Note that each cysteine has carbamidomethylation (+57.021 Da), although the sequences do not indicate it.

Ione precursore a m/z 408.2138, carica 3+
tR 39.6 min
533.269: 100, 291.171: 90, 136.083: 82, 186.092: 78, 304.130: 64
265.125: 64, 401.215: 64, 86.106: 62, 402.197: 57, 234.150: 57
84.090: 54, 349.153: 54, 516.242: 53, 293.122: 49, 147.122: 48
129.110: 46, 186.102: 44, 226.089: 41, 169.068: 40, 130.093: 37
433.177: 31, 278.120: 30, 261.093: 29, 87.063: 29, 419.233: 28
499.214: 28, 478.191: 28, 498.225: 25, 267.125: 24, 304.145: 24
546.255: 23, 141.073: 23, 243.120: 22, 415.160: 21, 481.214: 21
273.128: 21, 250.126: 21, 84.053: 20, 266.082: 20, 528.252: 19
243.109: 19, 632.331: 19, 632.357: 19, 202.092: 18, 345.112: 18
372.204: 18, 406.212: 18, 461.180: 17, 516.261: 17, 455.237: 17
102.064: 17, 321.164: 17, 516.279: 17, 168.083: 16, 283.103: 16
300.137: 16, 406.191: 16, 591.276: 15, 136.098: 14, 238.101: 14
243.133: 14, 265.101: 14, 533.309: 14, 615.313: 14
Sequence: ANYELVNQGSK
Probability: 99%
Other possibilities: nothing close
Modified residues: none
Molecular formula: C52H83N15O19
Precursor error: +16.8 ppm
Matched intensity: 25%
Cleavages seen: 6 of 10
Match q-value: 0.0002
Measured neutral mass: 1221.620 Da
Residues whose order the peaks leave open: A1-Y3, G9-K11
Assignments: 533.269: y5, 291.171: y3, 401.215: y4-18, 402.197: parent-18^3, 349.153: b3, 516.242: y5-17, 419.233: y4, 478.191: b4, 632.331: y6, 591.276: b5, 615.313: y6-17

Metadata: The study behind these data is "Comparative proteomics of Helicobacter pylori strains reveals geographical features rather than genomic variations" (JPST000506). Recorded for this sample: organism: Helicobacter pylori. The proteins underwent trypsin digestion.